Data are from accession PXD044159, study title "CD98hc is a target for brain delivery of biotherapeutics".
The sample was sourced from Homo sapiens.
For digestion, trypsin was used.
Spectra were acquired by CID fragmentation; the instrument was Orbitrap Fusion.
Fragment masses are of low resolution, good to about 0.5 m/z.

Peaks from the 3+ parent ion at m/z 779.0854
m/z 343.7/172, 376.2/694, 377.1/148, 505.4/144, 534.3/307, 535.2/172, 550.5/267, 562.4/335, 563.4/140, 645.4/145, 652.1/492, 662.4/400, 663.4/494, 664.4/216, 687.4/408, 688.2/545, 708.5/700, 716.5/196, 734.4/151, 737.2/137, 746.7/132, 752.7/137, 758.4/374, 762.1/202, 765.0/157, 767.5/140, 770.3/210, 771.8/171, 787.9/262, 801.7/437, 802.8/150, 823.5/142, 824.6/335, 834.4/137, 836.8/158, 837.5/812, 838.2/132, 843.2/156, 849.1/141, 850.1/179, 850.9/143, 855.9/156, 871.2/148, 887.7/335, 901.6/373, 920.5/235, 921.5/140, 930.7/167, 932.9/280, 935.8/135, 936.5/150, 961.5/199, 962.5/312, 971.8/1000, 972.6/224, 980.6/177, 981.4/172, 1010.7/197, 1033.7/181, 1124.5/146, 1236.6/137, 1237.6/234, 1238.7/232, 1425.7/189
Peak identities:
376.2: y1 +K[TMT6plex]
534.3: y3 +SA
663.4: y4 +Q[Deamidated]
962.5: y6 +WL
550.5: y7++ +H
562.4: b8++
1236.6: b9 +I
687.4: b10++ +H
836.8: b12++ +WL
901.6: b13++ +Q[Deamidated]
980.6: b15++ +SA
645.4: y4-H2O
971.8: y15++ or b15-H2O++
377.1: y1 13C
664.4: y4 13C
Candidate sequences:
#1 [TMT6plex]-YQSESADLIHWLQ[Deamidated]SAK[TMT6plex], 35%
Precursor neutral mass: 2334.234 Da